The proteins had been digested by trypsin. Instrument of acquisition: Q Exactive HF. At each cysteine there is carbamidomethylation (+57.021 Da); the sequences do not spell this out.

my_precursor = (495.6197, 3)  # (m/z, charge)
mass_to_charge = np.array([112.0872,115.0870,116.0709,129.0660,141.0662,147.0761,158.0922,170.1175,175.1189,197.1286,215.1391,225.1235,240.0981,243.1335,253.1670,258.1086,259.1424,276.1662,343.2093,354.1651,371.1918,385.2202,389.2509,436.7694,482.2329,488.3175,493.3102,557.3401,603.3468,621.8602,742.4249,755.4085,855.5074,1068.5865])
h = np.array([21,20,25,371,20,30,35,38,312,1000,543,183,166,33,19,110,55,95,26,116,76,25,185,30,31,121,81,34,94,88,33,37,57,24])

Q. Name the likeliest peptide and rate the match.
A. EIEQILRDVLTR [very high]

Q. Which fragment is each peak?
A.
112.0872 immonium R-17
158.0922 y1-17
175.1189 y1
215.1391 a2
225.1235 b2-18
240.0981 EQ-18 internal
243.1335 b2
258.1086 EQ internal
259.1424 y2-17
276.1662 y2
354.1651 b3-18
371.1918 IEQ internal
385.2202 LRD internal
389.2509 y3
436.7694 y7^2
488.3175 y4
493.3102 y8^2
557.3401 y9^2
603.3468 y5
621.8602 y10^2
742.4249 y6-17
855.5074 y7-17